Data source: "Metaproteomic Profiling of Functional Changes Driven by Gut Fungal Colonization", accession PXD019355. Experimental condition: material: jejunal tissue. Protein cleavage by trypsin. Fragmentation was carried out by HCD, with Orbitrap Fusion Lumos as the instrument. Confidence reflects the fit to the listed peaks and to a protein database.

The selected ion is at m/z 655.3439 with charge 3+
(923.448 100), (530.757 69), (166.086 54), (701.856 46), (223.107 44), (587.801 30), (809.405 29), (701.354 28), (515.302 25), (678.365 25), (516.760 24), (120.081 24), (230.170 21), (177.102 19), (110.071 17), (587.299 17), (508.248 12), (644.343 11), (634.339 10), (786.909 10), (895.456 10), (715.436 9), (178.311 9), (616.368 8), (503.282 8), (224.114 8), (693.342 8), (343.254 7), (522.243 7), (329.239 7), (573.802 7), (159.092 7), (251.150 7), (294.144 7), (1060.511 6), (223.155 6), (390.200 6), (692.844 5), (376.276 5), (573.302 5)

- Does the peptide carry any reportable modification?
  Yes, the peptide carries a TMT 6/10/11-plex tag on the N-terminus.

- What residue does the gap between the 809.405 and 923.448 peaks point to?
  A difference of 114.043 is observed; it matches asparagine (N), residue mass 114.043.

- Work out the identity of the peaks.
  m/z 110.071: imm. H
m/z 120.081: imm. F
m/z 166.086: y(1)
m/z 223.107: y(2)
m/z 223.155: HL-CO internal
m/z 224.114: y(2) 13C
m/z 230.170: tag ion
m/z 251.150: HL internal
m/z 294.144: y(3)
m/z 329.239: b(1)
m/z 515.302: b(3)
m/z 522.243: b(7)-NH3 2+
m/z 530.757: b(7) 2+
m/z 587.299: b(8) 2+
m/z 678.365: b(4)
m/z 692.844: b(10)-NH3 2+
m/z 693.342: b(10)-NH3 2+ 13C
m/z 701.354: b(10) 2+
m/z 701.856: b(10) 2+ 13C
m/z 809.405: b(5)
m/z 895.456: a(6)
m/z 923.448: b(6)
m/z 1060.511: b(7)

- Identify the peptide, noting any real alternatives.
  1) [TMT6plex]-VADYMNHLIDIGVAGF [0.99]

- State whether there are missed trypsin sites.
  None were missed.

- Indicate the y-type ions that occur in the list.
  y1, y2 and y3.

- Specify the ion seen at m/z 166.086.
  The peak at m/z 166.086 is assigned to y(1), which represents the last residue (F), charge 1+.